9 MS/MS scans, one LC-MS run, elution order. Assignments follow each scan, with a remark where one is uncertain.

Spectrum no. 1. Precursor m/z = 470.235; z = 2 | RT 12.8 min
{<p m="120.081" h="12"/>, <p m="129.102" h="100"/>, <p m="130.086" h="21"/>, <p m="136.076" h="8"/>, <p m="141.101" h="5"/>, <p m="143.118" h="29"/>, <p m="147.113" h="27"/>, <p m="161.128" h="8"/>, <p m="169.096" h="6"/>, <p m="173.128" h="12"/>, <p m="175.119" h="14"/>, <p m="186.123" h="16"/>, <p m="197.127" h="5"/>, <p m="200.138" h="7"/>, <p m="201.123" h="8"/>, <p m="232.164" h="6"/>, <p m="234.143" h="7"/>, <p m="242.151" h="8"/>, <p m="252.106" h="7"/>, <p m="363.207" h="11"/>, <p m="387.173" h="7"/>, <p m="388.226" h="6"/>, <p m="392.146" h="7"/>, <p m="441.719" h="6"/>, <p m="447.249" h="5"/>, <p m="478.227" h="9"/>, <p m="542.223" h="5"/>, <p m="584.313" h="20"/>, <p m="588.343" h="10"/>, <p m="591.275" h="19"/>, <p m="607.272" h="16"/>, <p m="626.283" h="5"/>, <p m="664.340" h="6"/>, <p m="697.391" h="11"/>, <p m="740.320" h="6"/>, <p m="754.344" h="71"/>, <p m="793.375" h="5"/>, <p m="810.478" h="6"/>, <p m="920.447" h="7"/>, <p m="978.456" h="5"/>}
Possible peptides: no confident match

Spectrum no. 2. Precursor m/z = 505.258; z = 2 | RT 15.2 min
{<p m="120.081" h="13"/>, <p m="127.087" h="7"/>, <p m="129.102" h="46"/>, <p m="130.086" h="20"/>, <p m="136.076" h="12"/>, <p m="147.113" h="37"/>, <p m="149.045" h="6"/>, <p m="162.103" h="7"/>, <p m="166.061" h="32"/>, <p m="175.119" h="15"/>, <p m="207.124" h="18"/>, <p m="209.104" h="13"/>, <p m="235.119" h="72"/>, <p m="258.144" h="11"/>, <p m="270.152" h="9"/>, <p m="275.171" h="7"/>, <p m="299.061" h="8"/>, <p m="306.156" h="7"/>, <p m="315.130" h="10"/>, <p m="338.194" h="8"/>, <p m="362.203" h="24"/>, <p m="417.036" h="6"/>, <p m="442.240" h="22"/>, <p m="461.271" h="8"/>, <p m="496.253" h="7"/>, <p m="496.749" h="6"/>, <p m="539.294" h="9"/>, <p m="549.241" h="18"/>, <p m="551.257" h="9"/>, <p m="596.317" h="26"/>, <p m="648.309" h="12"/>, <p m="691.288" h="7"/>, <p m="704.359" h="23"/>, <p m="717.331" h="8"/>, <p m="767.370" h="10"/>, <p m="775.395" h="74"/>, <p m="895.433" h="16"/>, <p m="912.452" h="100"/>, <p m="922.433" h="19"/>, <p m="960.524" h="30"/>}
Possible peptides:
  PHANEVSQK (99%)
Peak identities:
129.10: y1-H2O
130.09: y1-NH3
147.11: y1
207.12: a2
209.10: internal HA
235.12: b2
258.14: y2-NH3
275.17: y2
306.16: b3
315.13: internal ANE
362.20: y3
461.27: y4
496.25: precursor-H2O(2+)
496.75: precursor-NH3(2+)
549.24: b5
648.31: b6
704.36: y6
717.33: b7-H2O
775.40: y7
895.43: y8-NH3
912.45: y8

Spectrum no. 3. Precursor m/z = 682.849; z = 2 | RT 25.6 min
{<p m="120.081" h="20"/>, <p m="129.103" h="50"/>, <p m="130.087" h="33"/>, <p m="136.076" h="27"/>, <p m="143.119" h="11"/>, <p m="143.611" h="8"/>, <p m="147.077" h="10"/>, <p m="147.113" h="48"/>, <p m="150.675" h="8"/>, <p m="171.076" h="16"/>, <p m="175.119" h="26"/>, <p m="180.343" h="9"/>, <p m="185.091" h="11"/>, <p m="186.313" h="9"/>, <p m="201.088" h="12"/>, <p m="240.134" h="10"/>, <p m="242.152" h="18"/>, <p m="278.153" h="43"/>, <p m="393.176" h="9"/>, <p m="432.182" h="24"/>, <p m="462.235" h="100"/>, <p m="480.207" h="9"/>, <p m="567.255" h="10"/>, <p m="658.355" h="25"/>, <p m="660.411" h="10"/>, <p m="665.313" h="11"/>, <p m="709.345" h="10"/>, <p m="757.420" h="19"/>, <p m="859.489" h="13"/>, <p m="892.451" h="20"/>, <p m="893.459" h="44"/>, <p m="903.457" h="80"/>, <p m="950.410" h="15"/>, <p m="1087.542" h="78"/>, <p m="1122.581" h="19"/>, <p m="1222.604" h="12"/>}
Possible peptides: not identified

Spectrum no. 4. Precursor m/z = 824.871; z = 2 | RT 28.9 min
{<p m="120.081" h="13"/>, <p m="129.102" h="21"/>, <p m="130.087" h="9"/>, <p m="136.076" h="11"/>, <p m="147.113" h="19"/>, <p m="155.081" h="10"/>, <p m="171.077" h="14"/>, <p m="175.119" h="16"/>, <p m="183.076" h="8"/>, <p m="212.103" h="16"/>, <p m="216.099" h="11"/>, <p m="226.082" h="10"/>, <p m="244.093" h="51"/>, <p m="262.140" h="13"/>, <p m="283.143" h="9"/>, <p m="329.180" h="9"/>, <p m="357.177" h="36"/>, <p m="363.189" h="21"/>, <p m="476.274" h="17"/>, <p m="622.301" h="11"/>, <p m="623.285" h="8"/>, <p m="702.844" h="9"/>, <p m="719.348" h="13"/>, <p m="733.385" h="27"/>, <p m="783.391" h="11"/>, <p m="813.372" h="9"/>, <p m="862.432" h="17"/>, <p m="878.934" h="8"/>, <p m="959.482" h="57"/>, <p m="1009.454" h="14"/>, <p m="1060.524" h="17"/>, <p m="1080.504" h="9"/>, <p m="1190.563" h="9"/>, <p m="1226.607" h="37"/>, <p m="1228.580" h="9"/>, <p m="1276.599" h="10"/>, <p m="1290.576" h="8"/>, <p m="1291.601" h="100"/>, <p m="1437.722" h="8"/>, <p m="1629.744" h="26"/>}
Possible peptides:
  QDLPNAM[+15.9949]N[+0.9840]AAEITDK selected as M+1 (50%)
  QDLPN[+0.9840]AM[+15.9949]N[+0.9840]AAEITDK (35%)
The 1 Da shift has two readings: isotope or deamidation.
Peak identities (top candidate):
129.10: y1-H2O
130.09: y1-NH3
147.11: y1
212.10: internal PN
216.10: a2
226.08: b2-H2O
244.09: b2
262.14: y2
283.14: internal PNA
329.18: a3
357.18: b3
363.19: y3
476.27: y4
702.84: y13(2+)
862.43: y8
1009.45: y9
1080.50: y10
1291.60: y12

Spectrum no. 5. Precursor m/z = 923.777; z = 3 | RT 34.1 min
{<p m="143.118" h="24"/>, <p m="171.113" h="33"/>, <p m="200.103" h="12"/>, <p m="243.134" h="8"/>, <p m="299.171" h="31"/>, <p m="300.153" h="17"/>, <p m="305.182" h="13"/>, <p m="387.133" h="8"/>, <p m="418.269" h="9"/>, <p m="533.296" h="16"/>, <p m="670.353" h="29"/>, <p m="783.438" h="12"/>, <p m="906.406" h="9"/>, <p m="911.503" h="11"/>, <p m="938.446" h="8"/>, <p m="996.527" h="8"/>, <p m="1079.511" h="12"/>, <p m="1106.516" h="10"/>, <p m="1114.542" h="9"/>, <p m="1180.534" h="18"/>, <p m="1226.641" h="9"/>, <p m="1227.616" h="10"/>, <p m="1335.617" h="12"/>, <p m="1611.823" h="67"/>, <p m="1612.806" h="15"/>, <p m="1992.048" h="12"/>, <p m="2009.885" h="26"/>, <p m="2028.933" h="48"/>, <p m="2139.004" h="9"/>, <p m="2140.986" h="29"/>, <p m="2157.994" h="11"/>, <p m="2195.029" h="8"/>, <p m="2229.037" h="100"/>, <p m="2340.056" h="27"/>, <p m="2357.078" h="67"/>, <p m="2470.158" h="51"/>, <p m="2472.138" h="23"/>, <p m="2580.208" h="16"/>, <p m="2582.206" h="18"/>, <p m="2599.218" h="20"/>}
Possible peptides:
  VAQLEAQ[+0.9840]C[+57.0215]QEPC[+57.0215]KDTVQIHDITGK (45%)
  VAQLEAQC[+57.0215]Q[+0.9840]EPC[+57.0215]KDTVQIHDITGK (35%)
  VAQ[+0.9840]LEAQC[+57.0215]QEPC[+57.0215]KDTVQIHDITGK (15%)
Positional isomers that this scan does not fully resolve.
Peak identities (top candidate):
143.12: a2
171.11: b2
200.10: internal AQ
243.13: internal LE
299.17: b3
305.18: y3
387.13: internal EPC[+57.0215]
418.27: y4
533.30: y5
670.35: y6
783.44: y7
911.50: y8
1079.51: y18(2+)
1106.52: y19-NH3(2+)
1226.64: y11
1335.62: y23(2+)
1611.82: y14
2028.93: y17
2140.99: y18-NH3
2157.99: y18
2229.04: y19
2340.06: y20-H2O
2582.21: y22-NH3
2599.22: y22

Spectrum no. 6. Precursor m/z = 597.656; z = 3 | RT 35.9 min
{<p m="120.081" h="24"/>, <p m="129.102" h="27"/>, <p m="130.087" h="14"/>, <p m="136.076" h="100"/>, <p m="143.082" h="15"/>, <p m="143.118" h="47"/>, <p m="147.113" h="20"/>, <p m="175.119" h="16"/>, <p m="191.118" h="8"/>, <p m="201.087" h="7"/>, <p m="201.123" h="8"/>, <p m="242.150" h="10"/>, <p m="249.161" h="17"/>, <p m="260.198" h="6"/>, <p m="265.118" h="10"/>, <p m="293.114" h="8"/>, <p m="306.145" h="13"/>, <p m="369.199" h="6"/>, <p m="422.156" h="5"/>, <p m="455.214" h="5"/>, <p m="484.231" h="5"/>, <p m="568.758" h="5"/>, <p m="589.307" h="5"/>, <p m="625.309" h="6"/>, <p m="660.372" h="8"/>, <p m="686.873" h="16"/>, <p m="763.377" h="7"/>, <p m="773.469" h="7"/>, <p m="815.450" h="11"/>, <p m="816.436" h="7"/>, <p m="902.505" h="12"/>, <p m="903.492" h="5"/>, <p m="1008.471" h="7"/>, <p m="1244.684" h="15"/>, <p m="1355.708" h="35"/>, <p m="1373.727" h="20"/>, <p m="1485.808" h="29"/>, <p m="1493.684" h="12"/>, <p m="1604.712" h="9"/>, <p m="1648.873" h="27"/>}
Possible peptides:
  AAYLQETGK[+14.0157]PLDETLK (30%)
  AAYLQE[+14.0157]TGKPLDETLK (10%)
Positional isomers that this scan does not fully resolve.
Peak identities (top candidate):
129.10: y1-H2O
130.09: y1-NH3
136.08: imm(Y)
143.08: b2
147.11: y1
242.15: internal LQ
260.20: y2
306.15: b3
455.21: internal PLDE
686.87: y12(2+)
815.45: y7
816.44: y14-NH3(2+)
1244.68: y11
1355.71: y12-NH3
1485.81: y13
1648.87: y14

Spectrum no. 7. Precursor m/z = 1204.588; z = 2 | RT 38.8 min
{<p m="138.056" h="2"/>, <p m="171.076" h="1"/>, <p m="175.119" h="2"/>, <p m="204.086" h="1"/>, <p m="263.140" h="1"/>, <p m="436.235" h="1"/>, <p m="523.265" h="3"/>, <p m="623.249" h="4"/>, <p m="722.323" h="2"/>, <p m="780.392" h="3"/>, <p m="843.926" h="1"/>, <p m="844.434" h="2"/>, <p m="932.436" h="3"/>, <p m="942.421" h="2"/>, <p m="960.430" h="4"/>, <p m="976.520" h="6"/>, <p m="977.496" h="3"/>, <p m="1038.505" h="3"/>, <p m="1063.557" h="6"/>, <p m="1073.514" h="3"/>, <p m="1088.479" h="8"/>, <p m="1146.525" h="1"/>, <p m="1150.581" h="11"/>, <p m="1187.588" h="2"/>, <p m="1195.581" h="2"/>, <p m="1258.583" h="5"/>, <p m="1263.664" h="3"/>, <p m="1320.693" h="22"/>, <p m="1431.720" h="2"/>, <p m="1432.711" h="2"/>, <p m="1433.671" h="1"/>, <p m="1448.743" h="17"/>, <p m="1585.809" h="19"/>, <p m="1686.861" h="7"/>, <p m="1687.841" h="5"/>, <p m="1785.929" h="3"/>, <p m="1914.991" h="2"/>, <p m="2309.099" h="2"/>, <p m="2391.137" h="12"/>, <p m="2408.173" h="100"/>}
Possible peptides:
  VYAC[+57.0215]EVTHQGLSSPVTK[+27.9949]SFNR (90%)
Peak identities:
175.12: y1
263.14: b2
436.24: y3
523.27: y4
623.25: b5
722.32: b6
780.39: y6
843.93: y15(2+)
844.43: y15(2+)+i
932.44: a8
942.42: b8-H2O
960.43: b8
976.52: y8
1063.56: y9
1073.51: y19(2+)
1088.48: b9
1146.53: y20-NH3(2+)
1150.58: y10
1195.58: precursor-H2O(2+)
1258.58: b11
1263.66: y11
1320.69: y12
1431.72: y13-NH3
1432.71: y13-NH3+i
1448.74: y13
1585.81: y14
1686.86: y15
1785.93: y16
1914.99: y17
2309.10: y20
2408.17: precursor

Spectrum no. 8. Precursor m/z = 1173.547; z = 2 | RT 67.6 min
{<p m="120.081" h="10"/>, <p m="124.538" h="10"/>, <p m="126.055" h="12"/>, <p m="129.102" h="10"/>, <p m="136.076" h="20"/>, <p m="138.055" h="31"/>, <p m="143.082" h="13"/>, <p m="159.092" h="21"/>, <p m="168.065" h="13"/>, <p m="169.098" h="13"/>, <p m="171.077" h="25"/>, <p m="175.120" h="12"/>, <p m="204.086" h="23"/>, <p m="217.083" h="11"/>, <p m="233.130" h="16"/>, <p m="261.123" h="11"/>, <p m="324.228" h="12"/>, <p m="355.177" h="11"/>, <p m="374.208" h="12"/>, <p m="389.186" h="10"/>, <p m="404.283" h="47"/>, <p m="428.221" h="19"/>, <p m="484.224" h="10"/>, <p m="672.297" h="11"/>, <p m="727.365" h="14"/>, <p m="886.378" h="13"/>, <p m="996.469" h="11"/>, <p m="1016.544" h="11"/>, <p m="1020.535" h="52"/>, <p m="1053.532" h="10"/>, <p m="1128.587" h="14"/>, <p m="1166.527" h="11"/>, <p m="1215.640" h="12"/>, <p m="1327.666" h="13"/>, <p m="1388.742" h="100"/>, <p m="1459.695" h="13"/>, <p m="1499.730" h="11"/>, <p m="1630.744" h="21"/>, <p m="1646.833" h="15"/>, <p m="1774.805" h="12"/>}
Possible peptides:
  SEPAWEWEDAQGFSALLHSGK selected as M+1 (85%)
Peak identities:
120.08: imm(F)
129.10: y1-H2O
159.09: imm(W)
217.08: b2
428.22: y4
886.38: b7
1016.54: y10
1215.64: y12
1459.70: y14
1774.81: y16

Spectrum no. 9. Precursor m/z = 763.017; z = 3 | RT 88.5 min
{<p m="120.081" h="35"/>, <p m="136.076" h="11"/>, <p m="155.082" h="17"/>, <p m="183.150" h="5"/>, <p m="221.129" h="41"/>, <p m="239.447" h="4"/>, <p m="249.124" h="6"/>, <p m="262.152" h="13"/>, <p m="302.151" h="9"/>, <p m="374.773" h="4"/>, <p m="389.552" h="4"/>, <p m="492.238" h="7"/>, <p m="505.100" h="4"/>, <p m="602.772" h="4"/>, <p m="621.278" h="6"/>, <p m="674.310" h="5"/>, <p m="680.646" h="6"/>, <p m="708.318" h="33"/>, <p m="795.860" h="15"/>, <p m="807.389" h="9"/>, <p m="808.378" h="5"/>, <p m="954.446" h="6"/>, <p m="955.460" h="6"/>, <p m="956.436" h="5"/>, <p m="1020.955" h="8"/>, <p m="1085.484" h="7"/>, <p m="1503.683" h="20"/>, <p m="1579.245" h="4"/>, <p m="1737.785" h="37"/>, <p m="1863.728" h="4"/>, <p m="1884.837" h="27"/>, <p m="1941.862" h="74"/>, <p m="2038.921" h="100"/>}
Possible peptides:
  TFPGFFSPMLGEFVSETESR with a sodium ion in place of a proton (+21.982 Da); the site is not settled (90%)
Peak identities:
120.08: imm(F)
155.08: internal PG
221.13: a2
249.12: b2
262.15: y2
302.15: internal FPG
492.24: y4
621.28: y5
708.32: y6
795.86: y14(2+)
807.39: y7
954.45: y8
1503.68: y13
1737.79: y15
1884.84: y16
1941.86: y17
2038.92: y18

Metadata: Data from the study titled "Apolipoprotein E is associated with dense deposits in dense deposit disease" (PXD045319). Origin (species): Homo sapiens. Sample details: material: laser-microdissected glomeruli (FFPE kidney biopsy). The enzyme used for digestion was trypsin.